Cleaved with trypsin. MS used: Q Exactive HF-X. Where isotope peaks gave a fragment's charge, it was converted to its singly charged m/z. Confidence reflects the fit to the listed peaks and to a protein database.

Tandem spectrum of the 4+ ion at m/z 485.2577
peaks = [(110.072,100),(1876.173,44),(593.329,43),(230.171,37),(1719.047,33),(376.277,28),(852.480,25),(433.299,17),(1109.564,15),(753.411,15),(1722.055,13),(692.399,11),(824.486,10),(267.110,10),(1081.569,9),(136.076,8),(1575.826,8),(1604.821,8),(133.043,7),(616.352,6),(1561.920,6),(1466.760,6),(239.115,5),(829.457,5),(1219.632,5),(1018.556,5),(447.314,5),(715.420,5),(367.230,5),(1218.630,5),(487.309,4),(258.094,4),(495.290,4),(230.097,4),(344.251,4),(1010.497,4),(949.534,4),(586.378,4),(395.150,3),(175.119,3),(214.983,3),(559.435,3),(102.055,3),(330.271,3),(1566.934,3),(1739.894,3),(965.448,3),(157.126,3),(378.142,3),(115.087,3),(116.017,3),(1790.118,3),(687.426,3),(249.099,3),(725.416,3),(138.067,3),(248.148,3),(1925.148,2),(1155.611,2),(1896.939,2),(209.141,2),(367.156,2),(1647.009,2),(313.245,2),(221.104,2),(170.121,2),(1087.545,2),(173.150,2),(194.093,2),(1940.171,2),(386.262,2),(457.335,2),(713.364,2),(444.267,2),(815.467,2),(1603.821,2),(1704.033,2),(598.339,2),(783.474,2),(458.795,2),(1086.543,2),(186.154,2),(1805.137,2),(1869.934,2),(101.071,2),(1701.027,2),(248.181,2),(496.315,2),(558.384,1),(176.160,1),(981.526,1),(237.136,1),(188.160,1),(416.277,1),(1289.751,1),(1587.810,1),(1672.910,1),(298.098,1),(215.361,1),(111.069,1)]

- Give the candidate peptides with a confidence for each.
  HEEK(+229.16)VPC(+57.02)HVC(+57.02)GK(+229.16)
ID confidence: 99%
Other candidates: n/a

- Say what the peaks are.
  y1 376.277
y2 433.299
y3 593.329
y4 692.399
y5 829.457
y7 1086.543
b2 267.110
b4 753.411
b5 852.480
b6 949.534
b7 1109.564
y2-NH3 416.277
b2-H2O 249.099
b3-H2O 378.142
a2 239.115
a4 725.416
a5 824.486
a7 1081.569
internal-HV-CO 209.141
internal-PC(+57.02)-CO 230.097
internal-HV 237.136
internal-PC(+57.02) 258.094
internal-C(+57.02)H 298.098
internal-PC(+57.02)H 395.150
internal-K(+229.16)V 457.335
internal-EK(+229.16) 487.309
internal-EK(+229.16)V 586.378
internal-EEK(+229.16)-H2O 598.339
internal-EEK(+229.16) 616.352
internal-EEK(+229.16)V 715.420
imm E 102.055
imm H 110.072
imm C(cam) 133.043
whole tag 230.171
y7 13C 1087.545

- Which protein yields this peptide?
  Myc-associated zinc finger protein (MAZ, P56270), residues 388 to 399.